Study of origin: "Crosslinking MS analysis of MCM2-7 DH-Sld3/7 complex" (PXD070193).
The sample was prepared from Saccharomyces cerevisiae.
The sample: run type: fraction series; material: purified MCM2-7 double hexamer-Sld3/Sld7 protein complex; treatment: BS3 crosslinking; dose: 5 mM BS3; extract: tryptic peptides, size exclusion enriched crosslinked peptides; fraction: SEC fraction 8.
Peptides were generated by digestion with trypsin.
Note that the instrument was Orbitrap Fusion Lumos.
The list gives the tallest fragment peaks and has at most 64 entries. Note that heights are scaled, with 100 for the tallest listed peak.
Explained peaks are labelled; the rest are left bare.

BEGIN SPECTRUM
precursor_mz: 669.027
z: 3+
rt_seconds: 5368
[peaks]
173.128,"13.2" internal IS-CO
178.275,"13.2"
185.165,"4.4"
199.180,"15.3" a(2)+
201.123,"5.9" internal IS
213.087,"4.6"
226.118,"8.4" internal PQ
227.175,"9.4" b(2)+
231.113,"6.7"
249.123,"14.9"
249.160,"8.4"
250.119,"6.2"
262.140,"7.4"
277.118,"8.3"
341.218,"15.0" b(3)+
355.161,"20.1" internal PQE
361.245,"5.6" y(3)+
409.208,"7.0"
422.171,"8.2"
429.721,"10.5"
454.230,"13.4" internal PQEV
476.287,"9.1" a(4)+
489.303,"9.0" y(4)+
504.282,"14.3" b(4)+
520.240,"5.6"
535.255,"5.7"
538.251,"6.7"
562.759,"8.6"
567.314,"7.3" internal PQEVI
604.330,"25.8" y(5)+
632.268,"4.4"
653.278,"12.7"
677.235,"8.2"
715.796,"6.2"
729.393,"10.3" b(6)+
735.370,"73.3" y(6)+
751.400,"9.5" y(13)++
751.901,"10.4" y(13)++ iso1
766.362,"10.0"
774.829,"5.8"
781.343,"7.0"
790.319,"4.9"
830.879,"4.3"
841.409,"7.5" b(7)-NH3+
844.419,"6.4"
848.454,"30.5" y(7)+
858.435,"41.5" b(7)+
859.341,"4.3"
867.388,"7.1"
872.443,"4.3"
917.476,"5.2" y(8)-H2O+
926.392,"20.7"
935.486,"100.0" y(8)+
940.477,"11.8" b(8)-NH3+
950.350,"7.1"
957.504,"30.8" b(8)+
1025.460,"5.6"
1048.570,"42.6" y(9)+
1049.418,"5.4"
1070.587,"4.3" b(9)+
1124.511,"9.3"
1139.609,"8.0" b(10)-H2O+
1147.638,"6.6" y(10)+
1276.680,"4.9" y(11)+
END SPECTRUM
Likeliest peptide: LLNYPQEVISIMDQTIK, 0.99
Formula: C90H149N21O28S; Theoretical neutral mass: 2004.0602 Da; Share of listed intensity explained: 69%; Cleavages seen: 12 of 16; Neutral mass: 2004.059 Da; Order not fixed by the main ion series: P5-Q6, T15-K17